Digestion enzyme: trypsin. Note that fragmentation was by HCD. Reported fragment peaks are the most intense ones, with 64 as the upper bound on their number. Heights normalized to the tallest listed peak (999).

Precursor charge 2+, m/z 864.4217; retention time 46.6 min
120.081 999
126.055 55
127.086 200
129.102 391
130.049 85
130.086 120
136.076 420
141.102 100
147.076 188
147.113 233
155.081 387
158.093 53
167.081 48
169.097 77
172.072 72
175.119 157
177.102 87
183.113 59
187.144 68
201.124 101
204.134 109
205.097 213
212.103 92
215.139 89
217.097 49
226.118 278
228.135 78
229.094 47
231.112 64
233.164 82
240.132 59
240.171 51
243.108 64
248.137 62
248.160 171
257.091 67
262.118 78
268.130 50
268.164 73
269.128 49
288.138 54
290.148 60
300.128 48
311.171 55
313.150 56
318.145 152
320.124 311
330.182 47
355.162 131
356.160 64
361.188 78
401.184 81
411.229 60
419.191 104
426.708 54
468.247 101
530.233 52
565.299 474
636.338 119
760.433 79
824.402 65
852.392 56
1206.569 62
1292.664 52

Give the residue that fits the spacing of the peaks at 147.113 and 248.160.
A residue mass of 101.048, that of threonine (T), matches the observed gap of 101.047.

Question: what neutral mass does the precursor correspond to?
1726.829 Da, from (m/z − 1.00728) × 2.

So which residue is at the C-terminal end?
Lysine, i.e. K.

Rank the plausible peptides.
FGDLNGGANFVAPGYTK
Posterior probability: 0.99
Competing matches: none close

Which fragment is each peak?
147.113 is y1; 248.160 is y2; 411.229 is y3; 468.247 is y4; 565.299 is y5; 636.338 is y6; 205.097 is b2; 320.124 is b3; 129.102 is y1-H2O; 130.086 is y1-NH3; 530.233 is b5-NH3; 177.102 is a2; 127.086 is internal-PG-CO; 141.102 is internal-AP-CO; 155.081 is internal-PG; 169.097 is internal-AP; 172.072 is internal-NG; 226.118 is internal-APG; 228.135 is internal-LN; 229.094 is internal-NGG; 243.108 is internal-GAN; 262.118 is internal-NF; 268.164 is internal-VAP; 300.128 is internal-NGGA; 318.145 is internal-PGY; 361.188 is internal-NFV; 419.191 is internal-PGYT; 120.081 is imm(F); 136.076 is imm(Y)

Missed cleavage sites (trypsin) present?
Zero.